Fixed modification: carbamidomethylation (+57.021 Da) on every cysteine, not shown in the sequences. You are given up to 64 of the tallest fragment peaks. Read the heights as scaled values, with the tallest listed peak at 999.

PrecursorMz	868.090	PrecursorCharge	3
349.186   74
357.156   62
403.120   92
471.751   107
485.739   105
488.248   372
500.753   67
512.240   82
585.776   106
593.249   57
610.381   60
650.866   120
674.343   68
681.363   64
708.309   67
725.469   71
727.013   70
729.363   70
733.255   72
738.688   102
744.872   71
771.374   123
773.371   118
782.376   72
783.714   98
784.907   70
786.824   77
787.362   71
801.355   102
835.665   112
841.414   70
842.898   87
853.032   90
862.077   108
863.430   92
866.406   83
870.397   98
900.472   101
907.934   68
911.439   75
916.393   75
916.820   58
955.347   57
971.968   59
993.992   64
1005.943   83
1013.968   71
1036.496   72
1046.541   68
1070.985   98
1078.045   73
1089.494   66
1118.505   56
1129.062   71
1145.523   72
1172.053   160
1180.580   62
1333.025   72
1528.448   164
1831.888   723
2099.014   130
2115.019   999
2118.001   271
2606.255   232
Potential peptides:
1) GYKYPPGGTPLEVNKDDPGEPMQL, probability 60%
Ion assignments: 349.186 b3+ | 357.156 PMQ internal | 488.248 y4+ | 500.753 b10-H2O++ | 771.374 y7+ | 841.414 y15++ | 862.077 precursor-H2O+++ | 907.934 b17-NH3++ | 911.439 y17-H2O++ | 1172.053 b22++ | 1831.888 b17+ | 2115.019 b20+

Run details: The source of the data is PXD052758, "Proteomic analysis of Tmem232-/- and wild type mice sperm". Biological source: Mus musculus. The sample: material: sperm from caudal epididymis; time: 8 weeks old; multiplexed genotypes: Tmem232 knockout and wild type. The protein sample was treated with trypsin for digestion. The spectra were recorded on timsTOF Pro. Processing: isotope clusters collapsed and converted to charge 1; other peaks left as measured.